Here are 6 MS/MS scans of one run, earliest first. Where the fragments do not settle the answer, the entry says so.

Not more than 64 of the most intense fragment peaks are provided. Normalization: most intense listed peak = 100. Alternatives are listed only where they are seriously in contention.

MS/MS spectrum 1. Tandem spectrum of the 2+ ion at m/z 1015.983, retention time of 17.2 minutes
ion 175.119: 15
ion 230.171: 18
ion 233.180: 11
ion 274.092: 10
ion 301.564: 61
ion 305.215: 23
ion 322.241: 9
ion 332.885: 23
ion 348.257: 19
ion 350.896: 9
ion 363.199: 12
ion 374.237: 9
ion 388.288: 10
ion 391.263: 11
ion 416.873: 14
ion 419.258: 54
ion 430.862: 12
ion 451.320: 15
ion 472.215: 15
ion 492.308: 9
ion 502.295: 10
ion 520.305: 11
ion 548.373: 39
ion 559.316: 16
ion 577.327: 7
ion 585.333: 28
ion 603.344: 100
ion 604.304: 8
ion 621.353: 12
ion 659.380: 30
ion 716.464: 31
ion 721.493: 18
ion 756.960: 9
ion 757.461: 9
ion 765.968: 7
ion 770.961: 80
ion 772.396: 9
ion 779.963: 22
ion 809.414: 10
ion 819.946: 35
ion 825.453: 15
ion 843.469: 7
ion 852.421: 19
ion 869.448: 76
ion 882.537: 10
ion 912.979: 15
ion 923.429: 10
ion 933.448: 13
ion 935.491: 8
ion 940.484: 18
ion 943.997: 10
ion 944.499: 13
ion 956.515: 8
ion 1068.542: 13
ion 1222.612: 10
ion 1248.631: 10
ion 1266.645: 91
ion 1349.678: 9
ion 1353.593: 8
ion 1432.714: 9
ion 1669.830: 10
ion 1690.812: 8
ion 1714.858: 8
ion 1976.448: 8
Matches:
1) (+304.21)-NTTPT(+79.97)GAAPPAGM(+15.99)TSTR: 75%
2) (+304.21)-NTT(+79.97)PTGAAPPAGM(+15.99)TSTR: 10%
Localization is not certain.
Assignments, taking the likeliest candidate:
m/z 175.119: y1
m/z 305.215: intact tag
m/z 363.199: y3
m/z 391.263: a1
m/z 419.258: b1
m/z 492.308: a2
m/z 502.295: b2-H2O
m/z 520.305: b2
m/z 603.344: b3-H2O
m/z 604.304: y6-CH4SO
m/z 621.353: b3
m/z 772.396: y8-CH4SO
m/z 869.448: y9-CH4SO
m/z 933.448: y9
m/z 940.484: y10-CH4SO
m/z 1068.542: y12-CH4SO

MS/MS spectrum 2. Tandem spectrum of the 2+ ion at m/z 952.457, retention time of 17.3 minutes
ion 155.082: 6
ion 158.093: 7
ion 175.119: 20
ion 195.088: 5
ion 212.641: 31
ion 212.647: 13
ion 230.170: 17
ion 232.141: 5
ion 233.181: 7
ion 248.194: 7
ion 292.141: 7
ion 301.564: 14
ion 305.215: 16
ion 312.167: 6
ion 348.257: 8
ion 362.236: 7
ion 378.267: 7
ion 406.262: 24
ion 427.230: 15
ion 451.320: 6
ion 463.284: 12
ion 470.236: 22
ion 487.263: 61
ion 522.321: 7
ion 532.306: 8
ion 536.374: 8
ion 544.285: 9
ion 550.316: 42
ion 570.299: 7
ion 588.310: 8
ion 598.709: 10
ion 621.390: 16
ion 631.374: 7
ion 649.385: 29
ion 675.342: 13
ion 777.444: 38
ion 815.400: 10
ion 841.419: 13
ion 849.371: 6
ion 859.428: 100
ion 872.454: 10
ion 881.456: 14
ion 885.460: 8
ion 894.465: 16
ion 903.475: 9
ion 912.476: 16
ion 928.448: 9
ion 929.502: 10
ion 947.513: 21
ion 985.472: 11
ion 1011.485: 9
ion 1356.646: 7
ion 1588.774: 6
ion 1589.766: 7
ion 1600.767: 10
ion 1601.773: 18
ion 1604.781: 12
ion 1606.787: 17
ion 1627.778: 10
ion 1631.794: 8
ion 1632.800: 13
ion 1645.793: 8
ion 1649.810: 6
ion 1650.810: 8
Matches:
1) (+304.21)-TGSVQTS(+79.97)PSSTPGTGR: 98%
Molecular formula: C68[13C]7H128N21[15N]2O32P; Intensity explained: 55%
Assignments:
m/z 155.082: int(PG)
m/z 158.093: y1-NH3
m/z 175.119: y1
m/z 232.141: y2
m/z 305.215: intact tag
m/z 378.267: a1
m/z 406.262: b1
m/z 463.284: b2
m/z 470.236: y5-NH3
m/z 487.263: y5
m/z 522.321: a3
m/z 532.306: b3-H2O
m/z 550.316: b3
m/z 570.299: y6-H2O
m/z 588.310: y6
m/z 621.390: a4
m/z 631.374: b4-H2O
m/z 649.385: b4
m/z 675.342: y7
m/z 777.444: b5
m/z 841.419: y9-H2O
m/z 859.428: y9
m/z 903.475: precursor-H3PO4^2
m/z 928.448: y10-H3PO4
m/z 947.513: b7-H3PO4

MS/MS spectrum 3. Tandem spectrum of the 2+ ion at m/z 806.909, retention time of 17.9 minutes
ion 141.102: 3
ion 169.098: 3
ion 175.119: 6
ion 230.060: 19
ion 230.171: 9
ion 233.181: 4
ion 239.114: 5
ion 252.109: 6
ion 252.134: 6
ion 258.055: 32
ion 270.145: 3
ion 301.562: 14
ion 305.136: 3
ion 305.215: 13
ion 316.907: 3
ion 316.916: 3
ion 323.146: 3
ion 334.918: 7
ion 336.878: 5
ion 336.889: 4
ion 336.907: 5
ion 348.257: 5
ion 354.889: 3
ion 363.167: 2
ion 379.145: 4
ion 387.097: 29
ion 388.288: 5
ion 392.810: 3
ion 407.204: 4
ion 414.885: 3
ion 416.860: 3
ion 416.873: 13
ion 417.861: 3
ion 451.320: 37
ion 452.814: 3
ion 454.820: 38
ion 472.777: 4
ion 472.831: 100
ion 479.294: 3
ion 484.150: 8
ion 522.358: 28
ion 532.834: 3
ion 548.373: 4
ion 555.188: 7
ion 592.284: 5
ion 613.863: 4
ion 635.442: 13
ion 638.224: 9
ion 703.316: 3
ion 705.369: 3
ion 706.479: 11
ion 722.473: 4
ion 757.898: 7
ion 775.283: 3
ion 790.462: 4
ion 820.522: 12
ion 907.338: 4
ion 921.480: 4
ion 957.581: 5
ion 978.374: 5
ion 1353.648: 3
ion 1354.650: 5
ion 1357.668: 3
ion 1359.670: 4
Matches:
1) (+304.21)-S(+79.97)S(+79.97)HTTIAK(+304.21): 30%
2) (+304.21)-S(+79.97)SHT(+79.97)TIAK(+304.21): 20%
3) (+304.21)-S(+79.97)SHTT(+79.97)IAK(+304.21): 10%
4) (+304.21)-SS(+79.97)HT(+79.97)TIAK(+304.21): 10%
Localization is not certain.
Assignments, taking the likeliest candidate:
m/z 305.215: intact tag
m/z 451.320: y1
m/z 479.294: y6-NH3^2
m/z 522.358: y2
m/z 635.442: y3
m/z 820.522: y5-NH3
m/z 957.581: y6-NH3
m/z 978.374: b5

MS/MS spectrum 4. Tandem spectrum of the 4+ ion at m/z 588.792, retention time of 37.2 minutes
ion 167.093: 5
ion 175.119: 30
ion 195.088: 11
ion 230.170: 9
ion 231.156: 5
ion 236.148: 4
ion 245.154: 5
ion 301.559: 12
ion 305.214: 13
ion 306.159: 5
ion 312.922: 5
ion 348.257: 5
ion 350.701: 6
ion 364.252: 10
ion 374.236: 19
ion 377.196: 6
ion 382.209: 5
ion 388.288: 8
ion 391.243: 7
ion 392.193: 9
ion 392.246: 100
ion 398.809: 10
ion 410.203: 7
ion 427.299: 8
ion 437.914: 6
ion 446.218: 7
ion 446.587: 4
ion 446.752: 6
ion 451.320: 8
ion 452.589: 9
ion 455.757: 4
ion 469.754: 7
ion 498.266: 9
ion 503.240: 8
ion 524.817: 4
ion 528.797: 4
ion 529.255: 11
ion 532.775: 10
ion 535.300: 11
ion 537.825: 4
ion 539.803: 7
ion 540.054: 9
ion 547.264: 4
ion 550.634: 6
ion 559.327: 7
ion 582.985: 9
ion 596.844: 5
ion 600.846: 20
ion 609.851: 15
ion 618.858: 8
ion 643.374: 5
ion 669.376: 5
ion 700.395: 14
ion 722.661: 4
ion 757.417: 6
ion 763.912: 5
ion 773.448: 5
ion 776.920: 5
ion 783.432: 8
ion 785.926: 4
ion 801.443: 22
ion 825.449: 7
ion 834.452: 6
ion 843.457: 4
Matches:
1) (+304.21)-SPPGGTHGS(+79.97)LK(+304.21)TS(+79.97)AMR: 80%
2) (+304.21)-SPPGGTHGS(+79.97)LK(+304.21)T(+79.97)SAMR: 10%
Localization is not certain.
Assignments, taking the likeliest candidate:
m/z 175.119: y1
m/z 305.214: intact tag
m/z 306.159: y2
m/z 364.252: a1
m/z 377.196: y3
m/z 392.246: b1
m/z 410.203: int(PPGGT)
m/z 446.218: y4-H3PO4
m/z 469.754: b7^2
m/z 498.266: b8^2
m/z 532.775: b9-H3PO4^2
m/z 547.264: y5-H3PO4
m/z 643.374: b4
m/z 700.395: b5
m/z 773.448: a6
m/z 783.432: b6-H2O
m/z 801.443: b6

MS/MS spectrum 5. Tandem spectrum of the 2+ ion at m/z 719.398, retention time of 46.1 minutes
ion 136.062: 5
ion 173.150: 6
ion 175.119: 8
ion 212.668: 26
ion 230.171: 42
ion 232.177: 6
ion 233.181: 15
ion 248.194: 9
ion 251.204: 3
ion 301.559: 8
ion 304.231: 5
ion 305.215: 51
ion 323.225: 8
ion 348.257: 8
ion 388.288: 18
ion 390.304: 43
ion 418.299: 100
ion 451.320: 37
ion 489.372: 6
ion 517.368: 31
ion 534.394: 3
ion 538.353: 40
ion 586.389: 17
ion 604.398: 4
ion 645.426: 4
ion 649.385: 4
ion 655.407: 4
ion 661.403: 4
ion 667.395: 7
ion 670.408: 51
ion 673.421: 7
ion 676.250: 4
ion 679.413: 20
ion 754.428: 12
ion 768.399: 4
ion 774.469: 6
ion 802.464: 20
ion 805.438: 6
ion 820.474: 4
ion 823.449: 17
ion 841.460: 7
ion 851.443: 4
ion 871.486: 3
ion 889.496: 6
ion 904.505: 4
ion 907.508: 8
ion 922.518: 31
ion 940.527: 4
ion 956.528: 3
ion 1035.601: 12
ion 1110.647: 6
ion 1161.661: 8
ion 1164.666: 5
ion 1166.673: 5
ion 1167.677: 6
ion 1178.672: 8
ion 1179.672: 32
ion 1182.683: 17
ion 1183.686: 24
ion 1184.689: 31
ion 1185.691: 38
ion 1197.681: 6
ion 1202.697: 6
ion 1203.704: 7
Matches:
1) (+304.21)-LVS(+79.97)SESK(+304.21): 90%
2) (+304.21)-LVSS(+79.97)ESK(+304.21): 10%
Localization is not certain.
Molecular formula: C47[13C]14H107N10[15N]4O22P; Intensity explained: 51%
Assignments, taking the likeliest candidate:
m/z 305.215: intact tag
m/z 390.304: a1
m/z 418.299: b1
m/z 451.320: y1
m/z 489.372: a2
m/z 517.368: b2
m/z 538.353: y2
m/z 586.389: b3-H3PO4
m/z 649.385: y3-H2O
m/z 667.395: y3
m/z 670.408: precursor-H3PO4^2
m/z 673.421: b4-H3PO4
m/z 754.428: y4
m/z 802.464: b5-H3PO4
m/z 823.449: y5-H3PO4
m/z 889.496: b6-H3PO4
m/z 922.518: y6-H3PO4

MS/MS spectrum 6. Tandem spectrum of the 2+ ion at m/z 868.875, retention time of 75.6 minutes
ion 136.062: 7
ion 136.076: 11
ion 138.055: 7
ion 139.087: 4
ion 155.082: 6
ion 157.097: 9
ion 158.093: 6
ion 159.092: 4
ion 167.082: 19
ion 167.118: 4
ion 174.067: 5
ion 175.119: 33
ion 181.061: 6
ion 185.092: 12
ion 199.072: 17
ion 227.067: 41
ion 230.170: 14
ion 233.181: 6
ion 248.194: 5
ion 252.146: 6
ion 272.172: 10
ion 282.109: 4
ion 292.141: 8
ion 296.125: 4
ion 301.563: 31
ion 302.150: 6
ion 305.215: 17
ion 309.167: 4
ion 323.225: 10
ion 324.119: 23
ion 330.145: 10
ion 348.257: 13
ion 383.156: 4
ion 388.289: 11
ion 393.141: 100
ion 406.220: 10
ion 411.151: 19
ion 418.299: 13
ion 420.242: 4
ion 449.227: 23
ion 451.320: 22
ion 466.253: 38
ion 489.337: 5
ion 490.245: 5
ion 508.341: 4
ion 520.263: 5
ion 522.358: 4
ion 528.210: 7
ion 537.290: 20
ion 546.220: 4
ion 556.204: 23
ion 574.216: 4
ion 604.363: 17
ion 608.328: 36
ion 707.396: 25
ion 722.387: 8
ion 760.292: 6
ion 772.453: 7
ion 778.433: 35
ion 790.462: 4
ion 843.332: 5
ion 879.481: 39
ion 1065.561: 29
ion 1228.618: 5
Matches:
1) (+42.01)-S(+79.97)DPSYWTAVAAPGHR: 90%
2) (+42.01)-SDPS(+79.97)YWTAVAAPGHR: 10%
Localization is not certain.
Molecular formula: C74H106N21O26P; Intensity explained: 51%; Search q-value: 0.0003
Assignments, taking the likeliest candidate:
m/z 136.076: Y immonium
m/z 155.082: int(PG)
m/z 157.097: int(PS-CO)
m/z 158.093: y1-NH3
m/z 159.092: W immonium
m/z 167.082: int(PS-H2O)
m/z 175.119: y1
m/z 185.092: int(PS)
m/z 227.067: b2-H3PO4
m/z 292.141: int(PGH)
m/z 324.119: b3-H3PO4
m/z 411.151: b4-H3PO4
m/z 449.227: y4-NH3
m/z 466.253: y4
m/z 520.263: y5-NH3
m/z 537.290: y5
m/z 574.216: b5-H3PO4
m/z 608.328: y6
m/z 707.396: y7
m/z 760.292: b6-H3PO4
m/z 778.433: y8
m/z 879.481: y9
m/z 1065.561: y10
m/z 1228.618: y11

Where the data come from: Organism(s): Mus musculus. Sample conditions: material: brain. The sample was digested using trypsin. Instrument: Q Exactive HF (fragmentation by HCD).